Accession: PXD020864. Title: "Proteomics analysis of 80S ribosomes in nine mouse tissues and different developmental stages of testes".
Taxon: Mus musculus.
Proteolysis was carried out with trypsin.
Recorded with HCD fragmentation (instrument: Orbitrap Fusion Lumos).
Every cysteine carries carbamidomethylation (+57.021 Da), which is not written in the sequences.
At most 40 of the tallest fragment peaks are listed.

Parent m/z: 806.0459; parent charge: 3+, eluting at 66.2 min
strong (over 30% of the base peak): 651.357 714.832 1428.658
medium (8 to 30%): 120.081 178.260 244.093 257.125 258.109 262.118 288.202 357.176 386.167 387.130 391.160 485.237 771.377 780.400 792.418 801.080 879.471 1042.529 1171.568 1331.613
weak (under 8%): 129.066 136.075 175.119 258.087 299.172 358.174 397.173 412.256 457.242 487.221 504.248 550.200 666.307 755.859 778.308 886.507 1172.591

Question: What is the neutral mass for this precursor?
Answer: Take the m/z, subtract 1.00728, multiply what remains by 3, and you get 2415.116 Da.

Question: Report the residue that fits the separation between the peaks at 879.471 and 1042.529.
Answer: Delta = 163.058; match: tyrosine (Y) (residue mass 163.063).

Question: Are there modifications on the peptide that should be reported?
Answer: None to report.

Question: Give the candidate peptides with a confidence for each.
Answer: GAQEVFNELPCEYVEPHELR
Chance of being right: 99%
Other contenders: -

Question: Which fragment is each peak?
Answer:
ion	m/z
F immonium	120.081
b2	129.066
Y immonium	136.075
y1	175.119
internal NE	244.093
b3	257.125
internal QE	258.109
internal FN	262.118
y2	288.202
internal QEV	357.176
a4	358.174
b4	386.167
internal PCE	387.130
internal FNE	391.160
a5	457.242
b5	485.237
internal QEVF	504.248
internal PCEY	550.200
y5	651.357
y10^2	666.307
y11^2	714.832
y12^2	771.377
internal PCEYVE	778.308
y6	780.400
y7	879.471
y8	1042.529
y9	1171.568
y10	1331.613
y11	1428.658

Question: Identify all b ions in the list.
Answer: b2, b3, b4 and b5.

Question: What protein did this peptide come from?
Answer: Alpha-aminoadipic semialdehyde synthase, mitochondrial (Aass, Q99K67), residues 230 to 249.

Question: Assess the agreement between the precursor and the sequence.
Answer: m/z calculated: 806.0461. Resulting error: -0.3 ppm.